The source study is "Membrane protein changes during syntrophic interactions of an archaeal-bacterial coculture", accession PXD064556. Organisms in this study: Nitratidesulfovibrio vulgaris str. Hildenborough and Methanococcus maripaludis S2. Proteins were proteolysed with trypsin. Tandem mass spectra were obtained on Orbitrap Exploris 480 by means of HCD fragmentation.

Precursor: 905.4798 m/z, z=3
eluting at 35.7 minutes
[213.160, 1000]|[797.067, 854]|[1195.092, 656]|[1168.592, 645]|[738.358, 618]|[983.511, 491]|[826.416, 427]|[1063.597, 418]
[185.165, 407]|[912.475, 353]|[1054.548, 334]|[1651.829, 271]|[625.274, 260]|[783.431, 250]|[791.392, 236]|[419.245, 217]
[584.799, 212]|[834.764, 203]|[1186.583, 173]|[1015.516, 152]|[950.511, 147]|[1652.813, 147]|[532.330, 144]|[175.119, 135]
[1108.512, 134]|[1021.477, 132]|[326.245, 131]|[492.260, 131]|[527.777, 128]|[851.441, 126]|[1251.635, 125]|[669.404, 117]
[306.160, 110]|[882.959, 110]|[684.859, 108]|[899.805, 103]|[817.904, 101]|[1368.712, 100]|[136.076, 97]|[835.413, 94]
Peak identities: 175.119 -> y1, 185.165 -> a2, 213.160 -> b2, 306.160 -> y2, 326.245 -> b3, 419.245 -> y3, 492.260 -> y8++, 527.777 -> y9++, 532.330 -> y4, 584.799 -> y10++, 625.274 -> int(PFDHQ), 684.859 -> y12++, 738.358 -> int(PFDHQI), 783.431 -> y6, 797.067 -> y21+++, 817.904 -> y15-NH3++, 826.416 -> y15++, 834.764 -> y22+++, 882.959 -> y16++, 899.805 -> p-NH3+++, 912.475 -> y7, 950.511 -> b8, 983.511 -> y8, 1015.516 -> y18++, 1054.548 -> y9, 1063.597 -> b9, 1168.592 -> y10, 1186.583 -> y21-NH3++, 1195.092 -> y21++, 1251.635 -> y22++, 1368.712 -> y12, 1651.829 -> y15
Assignment: IVIPFDHQIPADSINAAENHILMR
Confidence: very high
Also possible: n/a
Modifications: none
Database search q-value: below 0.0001
Protein: 3-isopropylmalate dehydratase large subunit (leuC, Q6LY44)
Protein's organism: Methanococcus maripaludis
Precursor neutral mass: 2713.418 Da